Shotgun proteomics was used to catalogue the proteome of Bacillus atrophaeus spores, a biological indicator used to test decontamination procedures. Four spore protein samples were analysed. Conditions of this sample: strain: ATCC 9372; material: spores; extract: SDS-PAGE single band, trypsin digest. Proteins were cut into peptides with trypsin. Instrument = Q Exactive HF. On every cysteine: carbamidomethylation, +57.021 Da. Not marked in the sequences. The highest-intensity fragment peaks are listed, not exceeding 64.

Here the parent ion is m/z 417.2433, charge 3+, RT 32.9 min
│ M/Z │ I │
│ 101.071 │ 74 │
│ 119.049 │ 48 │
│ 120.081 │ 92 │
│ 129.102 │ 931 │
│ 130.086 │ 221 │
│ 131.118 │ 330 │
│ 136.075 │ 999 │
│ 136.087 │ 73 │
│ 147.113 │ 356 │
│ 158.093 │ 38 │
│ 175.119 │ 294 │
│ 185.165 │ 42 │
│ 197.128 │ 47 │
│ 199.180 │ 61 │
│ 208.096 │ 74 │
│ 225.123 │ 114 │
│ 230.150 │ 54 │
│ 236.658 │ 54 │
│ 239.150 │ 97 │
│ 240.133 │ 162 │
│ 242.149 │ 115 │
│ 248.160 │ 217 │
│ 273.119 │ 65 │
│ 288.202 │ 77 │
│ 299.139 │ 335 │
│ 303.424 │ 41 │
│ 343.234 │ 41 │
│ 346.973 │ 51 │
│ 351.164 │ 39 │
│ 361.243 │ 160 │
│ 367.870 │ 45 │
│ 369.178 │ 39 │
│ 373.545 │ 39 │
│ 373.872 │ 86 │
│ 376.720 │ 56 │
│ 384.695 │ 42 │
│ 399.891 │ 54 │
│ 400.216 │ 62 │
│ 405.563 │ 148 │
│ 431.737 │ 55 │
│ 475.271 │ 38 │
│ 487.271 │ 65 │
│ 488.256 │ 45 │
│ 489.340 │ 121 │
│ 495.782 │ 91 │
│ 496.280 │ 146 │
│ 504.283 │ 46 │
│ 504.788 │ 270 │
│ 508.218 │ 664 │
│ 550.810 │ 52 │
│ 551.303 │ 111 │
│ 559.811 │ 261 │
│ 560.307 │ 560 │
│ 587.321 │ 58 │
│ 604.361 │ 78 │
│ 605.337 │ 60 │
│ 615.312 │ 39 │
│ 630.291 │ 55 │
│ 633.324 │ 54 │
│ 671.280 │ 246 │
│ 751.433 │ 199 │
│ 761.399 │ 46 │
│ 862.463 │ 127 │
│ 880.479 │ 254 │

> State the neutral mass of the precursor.
1248.708 Da [(m/z − 1.00728) × 3].

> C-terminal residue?
It is lysine (K).

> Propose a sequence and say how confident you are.
LQKEFDKLTK
Reliability: 0.99

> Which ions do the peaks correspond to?
101.071 imm. Q, 120.081 imm. F, 129.102 y1-H2O, 130.086 y1-NH3, 147.113 y1, 225.123 b2-NH3, 230.150 y2-H2O, 236.658 y4-NH3^2+, 242.149 b2, 248.160 y2, 343.234 y3-H2O, 361.243 y3, 431.737 y7-H2O^2+, 489.340 y4, 495.782 y8-H2O^2+, 496.280 y8-NH3^2+, 504.283 int(FDKL), 504.788 y8^2+, 559.811 y9-H2O^2+, 560.307 y9-NH3^2+, 604.361 y5, 751.433 y6, 862.463 y7-H2O, 880.479 y7

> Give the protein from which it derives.
Valine--tRNA ligase (valS, A0ABN3ZE92), residues 822 to 831.

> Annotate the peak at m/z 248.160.
Peak m/z 248.160 -> y2: the last 2 residues (TK), charge 1+.

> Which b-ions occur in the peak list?
b2.

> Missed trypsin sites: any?
Missed cleavages: 2; C-terminal to K3 and K7.